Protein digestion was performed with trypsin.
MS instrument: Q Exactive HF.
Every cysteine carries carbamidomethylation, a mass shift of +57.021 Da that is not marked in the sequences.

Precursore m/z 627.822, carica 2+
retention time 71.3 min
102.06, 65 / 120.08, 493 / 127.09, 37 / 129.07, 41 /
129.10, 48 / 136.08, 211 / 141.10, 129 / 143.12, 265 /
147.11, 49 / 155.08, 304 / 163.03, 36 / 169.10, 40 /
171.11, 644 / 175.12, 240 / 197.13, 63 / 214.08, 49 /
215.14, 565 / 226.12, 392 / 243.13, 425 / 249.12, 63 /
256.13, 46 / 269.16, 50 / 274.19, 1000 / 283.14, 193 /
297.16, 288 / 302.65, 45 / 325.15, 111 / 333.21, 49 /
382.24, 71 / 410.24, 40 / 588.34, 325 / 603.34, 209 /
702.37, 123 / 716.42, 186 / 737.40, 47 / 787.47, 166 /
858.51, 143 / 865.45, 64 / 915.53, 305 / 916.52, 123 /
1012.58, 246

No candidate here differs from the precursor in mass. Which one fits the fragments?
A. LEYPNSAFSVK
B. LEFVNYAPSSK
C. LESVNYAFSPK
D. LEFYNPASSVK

Candidate D: LEFYNPASSVK.

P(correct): 99%
Fragment matches: {"102.06": "immonium E", "120.08": "immonium F", "129.10": "y1-H2O", "136.08": "immonium Y", "147.11": "y1", "215.14": "a2", "243.13": "b2", "256.13": "int. PAS", "333.21": "y3", "588.34": "y6", "702.37": "y7", "865.45": "y8"}
Likely also present: VAAPGAALTIDVR/2 at m/z 627.36, with b2 171.11, y1 175.12, y2 274.19, y5 603.34, y7 787.47, y8 858.51, y10 1012.58